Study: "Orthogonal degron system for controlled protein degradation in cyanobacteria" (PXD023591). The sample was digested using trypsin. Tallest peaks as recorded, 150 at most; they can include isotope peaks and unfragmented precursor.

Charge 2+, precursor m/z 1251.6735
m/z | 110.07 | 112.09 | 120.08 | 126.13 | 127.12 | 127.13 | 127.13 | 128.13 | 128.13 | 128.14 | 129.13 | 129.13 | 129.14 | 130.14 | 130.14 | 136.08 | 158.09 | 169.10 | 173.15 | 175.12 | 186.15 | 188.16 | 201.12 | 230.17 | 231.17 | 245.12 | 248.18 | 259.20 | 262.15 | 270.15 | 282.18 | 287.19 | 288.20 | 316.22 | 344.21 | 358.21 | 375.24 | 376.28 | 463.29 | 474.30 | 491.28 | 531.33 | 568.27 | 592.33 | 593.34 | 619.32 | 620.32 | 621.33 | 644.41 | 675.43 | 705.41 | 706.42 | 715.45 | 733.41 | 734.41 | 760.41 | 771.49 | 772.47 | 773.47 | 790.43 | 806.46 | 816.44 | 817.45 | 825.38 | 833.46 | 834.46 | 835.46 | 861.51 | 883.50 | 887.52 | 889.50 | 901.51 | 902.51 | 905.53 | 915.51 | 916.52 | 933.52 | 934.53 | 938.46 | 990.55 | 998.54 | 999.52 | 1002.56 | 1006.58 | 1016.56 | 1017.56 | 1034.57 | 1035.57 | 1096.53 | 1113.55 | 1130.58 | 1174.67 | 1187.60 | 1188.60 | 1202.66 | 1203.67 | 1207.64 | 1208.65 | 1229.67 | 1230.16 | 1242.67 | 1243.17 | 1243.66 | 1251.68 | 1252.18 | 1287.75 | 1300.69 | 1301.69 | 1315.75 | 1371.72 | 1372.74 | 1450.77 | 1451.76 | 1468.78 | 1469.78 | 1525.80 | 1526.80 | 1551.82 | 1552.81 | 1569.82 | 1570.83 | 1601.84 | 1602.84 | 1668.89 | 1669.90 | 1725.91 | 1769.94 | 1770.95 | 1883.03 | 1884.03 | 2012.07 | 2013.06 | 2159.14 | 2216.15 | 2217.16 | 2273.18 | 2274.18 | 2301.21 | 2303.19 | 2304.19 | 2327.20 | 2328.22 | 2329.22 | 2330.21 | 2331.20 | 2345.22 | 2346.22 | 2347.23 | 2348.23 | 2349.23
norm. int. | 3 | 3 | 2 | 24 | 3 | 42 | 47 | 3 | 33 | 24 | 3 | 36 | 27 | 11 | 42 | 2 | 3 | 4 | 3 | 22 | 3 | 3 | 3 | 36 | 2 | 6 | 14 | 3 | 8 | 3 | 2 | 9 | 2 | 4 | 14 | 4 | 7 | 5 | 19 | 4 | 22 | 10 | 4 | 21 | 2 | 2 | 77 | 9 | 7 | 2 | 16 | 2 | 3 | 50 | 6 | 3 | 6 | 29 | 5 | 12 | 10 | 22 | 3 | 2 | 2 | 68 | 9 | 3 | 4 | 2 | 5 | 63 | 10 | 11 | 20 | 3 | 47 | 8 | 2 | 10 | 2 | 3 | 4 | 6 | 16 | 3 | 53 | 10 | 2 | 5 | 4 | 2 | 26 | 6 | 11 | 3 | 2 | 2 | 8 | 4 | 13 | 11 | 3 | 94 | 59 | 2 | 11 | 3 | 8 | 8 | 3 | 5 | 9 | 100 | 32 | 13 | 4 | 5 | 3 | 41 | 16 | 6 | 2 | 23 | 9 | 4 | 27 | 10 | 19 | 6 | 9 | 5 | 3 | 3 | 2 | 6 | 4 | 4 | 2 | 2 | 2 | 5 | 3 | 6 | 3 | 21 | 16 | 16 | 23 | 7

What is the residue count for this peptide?
Number of residues: 23.

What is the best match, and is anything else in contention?
[TMT6plex]-GGFELTVTPAIGNDEGALGVISR
Confidence: 0.99

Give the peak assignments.
112.09: imm(R-NH3) | 120.08: imm(F) | 126.13: tag reporter | 127.12: tag reporter | 127.13: tag reporter | 127.13: tag reporter | 128.13: tag reporter | 128.13: tag reporter | 128.14: tag reporter | 129.13: tag reporter | 129.13: tag reporter | 129.14: tag reporter | 130.14: tag reporter | 130.14: tag reporter | 158.09: y1-NH3 | 169.10: int PA | 175.12: y1 | 201.12: int TV | 230.17: whole tag | 231.17: whole tag isotope | 245.12: y2-NH3 | 259.20: a1 | 262.15: y2 | 270.15: int TPA | 282.18: int PAI | 287.19: b1 | 316.22: a2 | 344.21: b2 | 358.21: y3-NH3 | 375.24: y3 | 463.29: a3 | 474.30: y4 | 491.28: b3 | 531.33: y5 | 568.27: int PAIGND | 592.33: a4 | 593.34: a4 isotope | 620.32: b4 | 621.33: b4 isotope | 644.41: y6 | 705.41: a5 | 706.42: a5 isotope | 715.45: y7 | 733.41: b5 | 734.41: b5 isotope | 772.47: y8 | 773.47: y8 isotope | 806.46: a6 | 816.44: b6-H2O | 817.45: b6-H2O isotope | 834.46: b6 | 835.46: b6 isotope | 883.50: y9-H2O | 901.51: y9 | 902.51: y9 isotope | 905.53: a7 | 915.51: b7-H2O | 916.52: b7-H2O isotope | 933.52: b7 | 934.53: b7 isotope | 999.52: y10-NH3 | 1006.58: a8 | 1016.56: b8-H2O | 1017.56: b8-H2O isotope | 1034.57: b8 | 1035.57: b8 isotope | 1113.55: y11-NH3 | 1130.58: y11 | 1174.67: a10 | 1187.60: y12 | 1188.60: y12 isotope | 1202.66: b10 | 1203.67: b10 isotope | 1242.67: parent-H2O^2+ | 1243.17: parent-H2O^2+ isotope | 1243.66: parent-H2O^2+ 2nd isotope | 1251.68: parent^2+ | 1252.18: parent^2+ isotope | 1287.75: a11 | 1300.69: y13 | 1301.69: y13 isotope | 1315.75: b11 | 1371.72: y14 | 1450.77: y15-H2O | 1451.76: y15-NH3 | 1468.78: y15 | 1469.78: y15 isotope | 1551.82: y16-H2O | 1552.81: y16-H2O isotope | 1569.82: y16 | 1570.83: y16 isotope | 1601.84: b14 | 1602.84: b14 isotope | 1668.89: y17 | 1669.90: y17 isotope | 1769.94: y18 | 1770.95: y18 isotope | 1883.03: y19 | 1884.03: y19 isotope | 2012.07: y20 | 2013.06: y20 isotope | 2159.14: y21 | 2216.15: y22 | 2217.16: y22 isotope | 2328.22: b22 | 2329.22: b22 isotope | 2330.21: b22 2nd isotope | 2331.20: b22 3rd isotope

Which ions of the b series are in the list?
b1, b2, b3, b4, b5, b6, b7, b8, b10, b11, b14 and b22.

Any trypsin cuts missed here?
No.

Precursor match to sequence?
m/z calculated: 1251.6737. Resulting error: -0.2 ppm.